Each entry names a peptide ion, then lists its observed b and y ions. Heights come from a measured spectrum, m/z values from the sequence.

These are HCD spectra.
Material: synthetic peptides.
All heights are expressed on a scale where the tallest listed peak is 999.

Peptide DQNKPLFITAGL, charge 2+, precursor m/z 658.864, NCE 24
132.102; 243 y(1)
189.123; 717 y(2)
244.093; 359 b(2)
260.160; 640 y(3)
358.136; 128 b(3)
361.208; 999 y(4)
422.222; 102 b(7)++
474.292; 333 y(5)
478.764; 243 b(8)++
486.231; 192 b(4)
529.287; 794 b(9)++
564.806; 333 b(10)++
593.317; 704 b(11)++
601.351; 13 y(11)++
621.361; 115 y(6)
696.367; 192 b(6)
831.497; 218 y(8)
843.436; 474 b(7)
956.520; 986 b(8)
959.592; 64 y(9)
1057.568; 487 b(9)
1073.635; 141 y(10)
1128.605; 243 b(10)
1185.626; 154 b(11)

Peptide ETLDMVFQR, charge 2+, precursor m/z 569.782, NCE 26
175.119; 190 y(1)
231.098; 190 b(2)
303.178; 170 y(2)
340.681; 30 y(5)++
450.246; 999 y(3)
454.737; 60 y(7)++
459.209; 60 b(4)
505.260; 20 y(8)++
549.314; 719 y(4)
590.249; 20 b(5)
680.355; 609 y(5)
689.317; 30 b(6)
795.382; 929 y(6)
908.466; 529 y(7)
1009.514; 30 y(8)

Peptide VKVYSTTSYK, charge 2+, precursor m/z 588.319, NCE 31
147.113; 50 y(1)
228.171; 300 b(2)
310.176; 50 y(2)
327.239; 160 b(3)
397.208; 60 y(3)
490.302; 10 b(4)
498.256; 50 y(4)
538.785; 310 y(9)++
599.304; 50 y(5)
686.336; 200 y(6)
849.399; 639 y(7)
948.467; 999 y(8)
1076.562; 40 y(9)

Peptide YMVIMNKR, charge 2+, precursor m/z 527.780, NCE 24
175.119; 61 y(1)
295.111; 696 b(2)
331.194; 30 y(5)++
380.729; 545 y(6)++
394.180; 272 b(3)
417.257; 91 y(3)
446.249; 303 y(7)++
507.264; 30 b(4)
548.297; 394 y(4)
661.381; 757 y(5)
760.450; 999 y(6)
891.490; 91 y(7)

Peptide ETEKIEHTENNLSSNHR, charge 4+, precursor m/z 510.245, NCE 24
257.130; 67 y(4)++
300.646; 133 y(5)++
426.221; 133 y(3)
513.253; 533 y(4)
586.276; 133 y(10)++
600.285; 932 y(5)
603.294; 133 y(15)+++
606.281; 133 b(10)++
654.806; 400 y(11)++
663.302; 999 b(11)++
719.844; 133 b(12)++

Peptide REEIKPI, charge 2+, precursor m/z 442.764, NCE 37
132.102; 60 y(1)
229.155; 999 y(2)
286.151; 60 b(2)
377.216; 80 b(6)++
415.194; 549 b(3)
528.278; 230 b(4)
656.373; 699 b(5)